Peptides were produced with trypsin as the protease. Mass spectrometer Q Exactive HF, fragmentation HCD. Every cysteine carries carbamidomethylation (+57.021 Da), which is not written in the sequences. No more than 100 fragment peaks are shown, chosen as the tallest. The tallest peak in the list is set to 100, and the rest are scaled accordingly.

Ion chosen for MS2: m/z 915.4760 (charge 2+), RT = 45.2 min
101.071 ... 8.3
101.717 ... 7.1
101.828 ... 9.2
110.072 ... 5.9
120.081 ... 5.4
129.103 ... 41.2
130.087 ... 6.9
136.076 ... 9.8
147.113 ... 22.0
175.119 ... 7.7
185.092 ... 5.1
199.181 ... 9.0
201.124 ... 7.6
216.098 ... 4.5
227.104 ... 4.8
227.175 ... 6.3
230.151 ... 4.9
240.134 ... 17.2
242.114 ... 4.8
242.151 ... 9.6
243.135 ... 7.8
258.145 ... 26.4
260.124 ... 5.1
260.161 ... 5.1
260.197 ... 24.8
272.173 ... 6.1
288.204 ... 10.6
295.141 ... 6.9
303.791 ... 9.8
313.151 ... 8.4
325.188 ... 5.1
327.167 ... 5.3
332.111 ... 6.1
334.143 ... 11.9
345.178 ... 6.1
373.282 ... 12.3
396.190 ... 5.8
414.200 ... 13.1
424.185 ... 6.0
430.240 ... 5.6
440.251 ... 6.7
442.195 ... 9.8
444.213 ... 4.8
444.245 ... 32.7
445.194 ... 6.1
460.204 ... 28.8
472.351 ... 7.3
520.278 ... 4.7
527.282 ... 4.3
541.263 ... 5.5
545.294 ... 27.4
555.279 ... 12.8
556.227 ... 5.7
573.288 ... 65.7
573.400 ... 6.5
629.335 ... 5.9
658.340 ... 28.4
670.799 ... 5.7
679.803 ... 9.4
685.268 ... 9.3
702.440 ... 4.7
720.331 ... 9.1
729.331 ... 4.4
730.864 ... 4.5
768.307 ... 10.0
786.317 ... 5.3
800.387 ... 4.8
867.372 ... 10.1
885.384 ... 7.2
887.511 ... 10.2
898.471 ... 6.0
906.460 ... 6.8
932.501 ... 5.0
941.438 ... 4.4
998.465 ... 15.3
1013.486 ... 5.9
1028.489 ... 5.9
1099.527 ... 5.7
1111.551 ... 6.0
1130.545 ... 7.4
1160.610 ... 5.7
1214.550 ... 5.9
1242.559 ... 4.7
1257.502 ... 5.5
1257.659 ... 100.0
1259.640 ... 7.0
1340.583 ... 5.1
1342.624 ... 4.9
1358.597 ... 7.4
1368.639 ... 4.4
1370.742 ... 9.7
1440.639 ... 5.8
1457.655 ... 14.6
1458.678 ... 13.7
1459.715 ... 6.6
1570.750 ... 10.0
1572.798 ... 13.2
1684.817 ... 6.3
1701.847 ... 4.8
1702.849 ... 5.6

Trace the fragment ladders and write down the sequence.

The precursor at m/z 915.4760, charge 2+, has a neutral mass of 1828.937 Da.

y ladder, starting at 19.018 for water plus a proton, read from the C-terminus:
y1 147.113: +128.095 = K
y2 260.197: +113.084 = L/I
y3 373.282: +113.085 = L/I
y4 472.351: +99.069 = V
y5 573.400: +101.049 = T
y6 702.440: +129.040 = E
y? 1160.610: +458.170 = an unassigned stretch
y? 1257.659: +97.049 = P
y? 1370.742: +113.083 = L/I
y? 1572.798: +202.056 = a gap consistent with D + S
y? 1701.847: +129.049 = E
Difference between MH+ and the last y ion: 128.10 = K

Stepping through the b ions from the N-terminus, beginning from a proton (1.007):
b2 258.145: +257.138 = a gap consistent with E + K, or R + T
b3 345.178: +87.033 = S
b4 460.204: +115.026 = D
b5 573.288: +113.084 = L/I
b? 1013.486: +440.198 = an unassigned stretch
b? 1358.597: +345.111 = an unassigned stretch
b? 1457.655: +99.058 = V
b? 1570.750: +113.095 = L/I
Interval from the last b ion to the full peptide (MH+ less H2O): 241.18 = a gap consistent with K + L/I

From b 1013.486, y 1160.610 and the neutral mass: 343.14 = an unassigned stretch
From b 1013.486, y 702.440 and the neutral mass: 115.03 = D

These steps get as far as KESDLP[gap 343.14]DETVLLK, leaving the gaps open. Each L may be isoleucine.

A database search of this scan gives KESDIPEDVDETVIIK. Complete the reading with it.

Gap 343.14 -> EDV (343.138)
The peptide's calculated mass is 1828.931 Da.

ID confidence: firm
Labelled peaks:
* 129.10 = y1-H2O
* 130.09 = y1-NH3
* 147.11 = y1
* 199.18 = int(II-CO)
* 201.12 = int(TV)
* 227.10 = int(PE)
* 227.18 = int(II)
* 230.15 = a2
* 240.13 = b2-H2O
* 258.15 = b2
* 260.20 = y2
* 327.17 = b3-H2O
* 332.11 = int(ESD)
* 345.18 = b3
* 373.28 = y3
* 442.20 = b4-H2O
* 445.19 = int(ESDI)
* 460.20 = b4
* 472.35 = y4
* 545.29 = a5
* 555.28 = b5-H2O
* 556.23 = int(PEDVD)
* 573.29 = b5
* 573.40 = y5
* 629.34 = y11(2+)
* 670.80 = b12-H2O(2+)
* 679.80 = b12(2+)
* 685.27 = int(PEDVDE)
* 702.44 = y6
* 720.33 = b13-H2O(2+)
* 729.33 = b13(2+)
* 906.46 = precursor-H2O(2+)
* 1013.49 = b9
* 1160.61 = y10
* 1257.66 = y11
* 1340.58 = b12-H2O
* 1358.60 = b12
* 1370.74 = y12
* 1440.64 = b13-NH3
* 1457.66 = b13
* 1570.75 = b14
* 1572.80 = y14
* 1684.82 = y15-NH3
* 1701.85 = y15
* 1702.85 = y15+i